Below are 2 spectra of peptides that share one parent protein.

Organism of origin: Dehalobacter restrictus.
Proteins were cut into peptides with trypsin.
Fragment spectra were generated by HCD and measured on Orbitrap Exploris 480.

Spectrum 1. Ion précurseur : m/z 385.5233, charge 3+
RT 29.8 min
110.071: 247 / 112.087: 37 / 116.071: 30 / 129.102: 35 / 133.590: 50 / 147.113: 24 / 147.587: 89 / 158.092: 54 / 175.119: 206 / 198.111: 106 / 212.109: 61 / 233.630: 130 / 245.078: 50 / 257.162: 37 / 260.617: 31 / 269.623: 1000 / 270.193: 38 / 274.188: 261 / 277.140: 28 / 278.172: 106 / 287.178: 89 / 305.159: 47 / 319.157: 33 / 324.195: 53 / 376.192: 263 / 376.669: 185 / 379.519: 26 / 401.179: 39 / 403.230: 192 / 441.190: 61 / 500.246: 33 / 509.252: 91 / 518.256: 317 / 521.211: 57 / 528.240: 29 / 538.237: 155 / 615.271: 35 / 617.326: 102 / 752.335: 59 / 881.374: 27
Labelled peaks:
175.119,y1
274.188,y2
403.230,y3
518.256,y4
617.326,y5
509.252,y8++
147.587,b2++
212.109,b3++
538.237,b4
269.623,b4++
319.157,b5++
752.335,b6
376.669,b6++
881.374,b7
441.190,b7++
158.092,y1-NH3
257.162,y2-NH3
500.246,y4-H2O
277.140,b2-NH3
521.211,b4-NH3
260.617,b4-H2O++
379.519,p-H2O+++
245.078,internal ED
401.179,internal RED
110.071,imm(H)
112.087,imm(R-NH3)
Top candidate: HREDVDEVR
Estimated probability: 99%
Alternative assignments: none in contention

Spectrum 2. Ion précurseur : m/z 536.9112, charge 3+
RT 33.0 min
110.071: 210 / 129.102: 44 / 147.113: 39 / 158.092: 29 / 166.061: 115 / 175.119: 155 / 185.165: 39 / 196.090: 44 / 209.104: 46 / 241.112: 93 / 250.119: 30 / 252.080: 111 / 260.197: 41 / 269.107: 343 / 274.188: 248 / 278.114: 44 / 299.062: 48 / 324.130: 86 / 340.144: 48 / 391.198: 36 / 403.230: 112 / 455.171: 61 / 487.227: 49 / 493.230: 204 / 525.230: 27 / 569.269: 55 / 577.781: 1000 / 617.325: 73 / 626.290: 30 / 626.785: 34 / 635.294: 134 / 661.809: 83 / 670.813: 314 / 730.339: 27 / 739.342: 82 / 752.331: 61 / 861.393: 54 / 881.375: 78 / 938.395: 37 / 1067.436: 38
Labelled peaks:
175.119,y1
274.188,y2
403.230,y3
617.325,y5
861.393,y7
577.781,y9++
635.294,y10++
670.813,y11++
739.342,y12++
493.230,y12+++
269.107,b2
340.144,b3
455.171,b4
158.092,y1-NH3
569.269,y9-NH3++
626.290,y10-H2O++
626.785,y10-NH3++
661.809,y11-H2O++
730.339,y12-H2O++
241.112,a2
209.104,internal HA
324.130,internal HAN[+0.9840]
110.071,imm(H)
Top candidate: MHAN[+0.9840]HREDVDEVR
Estimated probability: 99%
Alternative assignments: none in contention

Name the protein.
Elongation factor G (fusA, A0A857DG05).

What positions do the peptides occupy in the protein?
MHANHREDVDEVR (357-369), HREDVDEVR (361-369).

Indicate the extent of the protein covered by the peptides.
2% (13 of 692 residues).